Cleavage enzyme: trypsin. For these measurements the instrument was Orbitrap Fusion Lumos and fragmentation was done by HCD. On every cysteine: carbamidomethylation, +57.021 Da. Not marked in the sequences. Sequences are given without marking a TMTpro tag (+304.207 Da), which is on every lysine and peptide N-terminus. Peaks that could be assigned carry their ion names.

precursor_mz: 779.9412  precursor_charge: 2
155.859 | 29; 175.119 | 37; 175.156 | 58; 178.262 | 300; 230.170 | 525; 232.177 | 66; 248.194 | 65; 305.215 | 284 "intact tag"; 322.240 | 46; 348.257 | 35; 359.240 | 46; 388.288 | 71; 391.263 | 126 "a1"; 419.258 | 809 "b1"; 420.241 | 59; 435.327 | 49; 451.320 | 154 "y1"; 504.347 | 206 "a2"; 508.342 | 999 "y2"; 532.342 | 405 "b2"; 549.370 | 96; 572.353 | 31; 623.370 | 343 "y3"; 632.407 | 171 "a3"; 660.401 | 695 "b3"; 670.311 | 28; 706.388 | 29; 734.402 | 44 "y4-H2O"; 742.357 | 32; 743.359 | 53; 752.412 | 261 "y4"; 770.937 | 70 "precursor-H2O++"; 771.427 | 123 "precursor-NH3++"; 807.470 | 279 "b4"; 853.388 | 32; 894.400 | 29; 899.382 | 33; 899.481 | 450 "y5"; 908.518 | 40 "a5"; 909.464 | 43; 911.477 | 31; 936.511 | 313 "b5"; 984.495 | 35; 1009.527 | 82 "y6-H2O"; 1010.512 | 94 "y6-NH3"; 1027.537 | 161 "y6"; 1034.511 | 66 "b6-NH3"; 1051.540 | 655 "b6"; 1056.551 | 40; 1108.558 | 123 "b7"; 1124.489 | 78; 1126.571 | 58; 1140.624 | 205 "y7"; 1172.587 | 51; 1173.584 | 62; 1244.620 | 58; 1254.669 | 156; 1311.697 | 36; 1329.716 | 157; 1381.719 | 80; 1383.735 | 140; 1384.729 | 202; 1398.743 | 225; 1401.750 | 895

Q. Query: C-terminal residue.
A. Lysine, symbol K.

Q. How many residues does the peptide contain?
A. Residues: 8.

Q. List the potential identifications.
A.
1. NLQFEDGK 0.99

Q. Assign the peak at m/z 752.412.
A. The peak at m/z 752.412 belongs to y4, i.e. the last 4 residues (EDGK), charge 1+.

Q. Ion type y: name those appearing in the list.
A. y1, y2, y3, y4, y5, y6 and y7.

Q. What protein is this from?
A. Mitochondrial 10-formyltetrahydrofolate dehydrogenase (Aldh1l2, Q8K009), residues 312 to 319.